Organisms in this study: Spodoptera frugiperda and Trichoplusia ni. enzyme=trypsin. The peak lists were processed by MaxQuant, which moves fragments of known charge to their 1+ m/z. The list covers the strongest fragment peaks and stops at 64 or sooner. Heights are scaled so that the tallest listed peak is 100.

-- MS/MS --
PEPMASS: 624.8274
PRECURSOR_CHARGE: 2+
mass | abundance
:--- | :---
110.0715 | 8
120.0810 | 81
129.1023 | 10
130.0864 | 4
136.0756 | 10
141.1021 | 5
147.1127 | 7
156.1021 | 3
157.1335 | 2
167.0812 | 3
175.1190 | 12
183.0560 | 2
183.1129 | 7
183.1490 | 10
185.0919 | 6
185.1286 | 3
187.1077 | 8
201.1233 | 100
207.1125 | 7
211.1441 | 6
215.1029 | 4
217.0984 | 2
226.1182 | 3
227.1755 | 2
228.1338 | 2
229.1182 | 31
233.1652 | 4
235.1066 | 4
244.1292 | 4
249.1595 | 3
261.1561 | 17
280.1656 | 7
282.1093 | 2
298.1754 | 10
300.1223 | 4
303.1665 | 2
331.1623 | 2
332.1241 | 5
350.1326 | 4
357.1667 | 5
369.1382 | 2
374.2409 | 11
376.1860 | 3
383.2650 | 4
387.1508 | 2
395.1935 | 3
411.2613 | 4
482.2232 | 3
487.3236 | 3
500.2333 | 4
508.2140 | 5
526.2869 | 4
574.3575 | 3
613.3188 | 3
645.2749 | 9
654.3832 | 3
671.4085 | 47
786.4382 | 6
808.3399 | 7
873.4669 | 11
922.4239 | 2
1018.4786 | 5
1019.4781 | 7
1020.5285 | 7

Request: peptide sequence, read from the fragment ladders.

Precursor at m/z 624.8274 and 2+, hence neutral mass 1247.640 Da.

From a start of water plus a proton (19.018), the y ions read from the C-terminal end:
y1 147.1127: +128.0949 = K
y2 261.1561: +114.0434 = N
y3 374.2409: +113.0848 = L/I
y4 487.3236: +113.0827 = L/I
y5 574.3575: +87.0339 = S
y6 671.4085: +97.0510 = P
y7 786.4382: +115.0297 = D
y8 873.4669: +87.0287 = S
y9 1020.5285: +147.0616 = F
From the final y ion to the whole peptide (MH+): 228.12 = perhaps D + L/I, or E + V (order unknown)

From a start of one proton (1.007), the b ions read from the N-terminal end:
b2 229.1182: +228.1109 = perhaps D + L/I, or E + V, or M + P (order unknown)
b3 376.1860: +147.0678 = F

Putting the steps together: [gap 228.1109]FSDPSLLNK. This is not a full sequence. L = Leu or Ile.

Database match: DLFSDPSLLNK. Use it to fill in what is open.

DL weighs 228.111, for the gap of 228.1109.
Total: 1247.640 Da calculated, 1247.640 Da from the precursor.

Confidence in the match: 99%
Matched peaks:
120.0810	F immonium
129.1023	y1-H2O
130.0864	y1-NH3
147.1127	y1
167.0812	int PS-H2O
185.0919	int PS
201.1233	a2
207.1125	int FS-CO
217.0984	int FS-H2O
227.1755	int LL
228.1338	int LN
229.1182	b2
235.1066	int FS
244.1292	y2-NH3
261.1561	y2
280.1656	int PSL-H2O
298.1754	int PSL
332.1241	int FSD-H2O
350.1326	int FSD
374.2409	y3
376.1860	b3
387.1508	int SDPS
411.2613	int PSLL
487.3236	y4
574.3575	y5
654.3832	y6-NH3
671.4085	y6
786.4382	y7
873.4669	y8
1020.5285	y9